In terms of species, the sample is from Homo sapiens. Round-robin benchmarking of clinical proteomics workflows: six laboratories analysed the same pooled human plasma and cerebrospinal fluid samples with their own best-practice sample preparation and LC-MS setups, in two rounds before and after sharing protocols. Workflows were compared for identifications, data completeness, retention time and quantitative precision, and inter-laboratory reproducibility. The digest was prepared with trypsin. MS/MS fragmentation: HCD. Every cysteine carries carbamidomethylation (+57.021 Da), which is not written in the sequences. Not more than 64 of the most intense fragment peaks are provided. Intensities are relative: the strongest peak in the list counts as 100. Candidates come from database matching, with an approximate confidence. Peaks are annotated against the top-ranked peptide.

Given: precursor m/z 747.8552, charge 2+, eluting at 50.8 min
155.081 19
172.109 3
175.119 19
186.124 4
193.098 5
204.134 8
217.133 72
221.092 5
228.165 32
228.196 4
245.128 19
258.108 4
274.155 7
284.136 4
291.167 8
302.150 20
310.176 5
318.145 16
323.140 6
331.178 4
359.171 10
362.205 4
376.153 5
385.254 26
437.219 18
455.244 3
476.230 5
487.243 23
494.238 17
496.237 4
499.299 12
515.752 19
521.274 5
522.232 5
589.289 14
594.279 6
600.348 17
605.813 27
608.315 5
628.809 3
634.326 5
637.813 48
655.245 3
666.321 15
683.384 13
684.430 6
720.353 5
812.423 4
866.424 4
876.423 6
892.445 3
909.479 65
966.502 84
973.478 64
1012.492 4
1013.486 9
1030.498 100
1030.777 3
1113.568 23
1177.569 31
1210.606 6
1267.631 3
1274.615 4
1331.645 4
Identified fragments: 1030.50 is y(9), 966.50 is y(9)-CH4SO, 217.13 is PF-CO internal, 909.48 is y(8)-CH4SO, 973.48 is y(8), 637.81 is y(11)^2+, 1177.57 is y(10), 605.81 is y(11)-CH4SO^2+, 385.25 is y(3), 1113.57 is y(10)-CH4SO, 487.24 is y(8)^2+, 302.15 is GPF internal, 155.08 is GP internal, 175.12 is y(1), 515.75 is y(9)^2+, 245.13 is PF internal, 494.24 is a(5), 600.35 is y(5), 318.15 is b(3), 666.32 is y(12)^2+, 589.29 is y(10)^2+, 683.38 is y(6)-CH4SO, 499.30 is y(4), 359.17 is GPFG internal, 876.42 is y(7), 221.09 is b(2), 193.10 is a(2), 522.23 is b(5), 634.33 is y(12)-CH4SO^2+, 1274.62 is y(11), 812.42 is y(7)-CH4SO, 1012.49 is y(9)-H2O, 1331.65 is y(12), 455.24 is y(8)-CH4SO^2+, 628.81 is y(11)-H2O^2+
Call: YGPFGPEM[+15.9949]TNPLR (confidence 99%)
Elemental formula: C67H99N17O20S; Precursor mass error: -1.0 ppm; Share of listed intensity explained: 82%; Bonds covered: 10 of 12; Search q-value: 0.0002; Protein's organism: Homo sapiens; Measured neutral mass: 1493.696 Da; Order taken from the database: E7-M8, P11-L12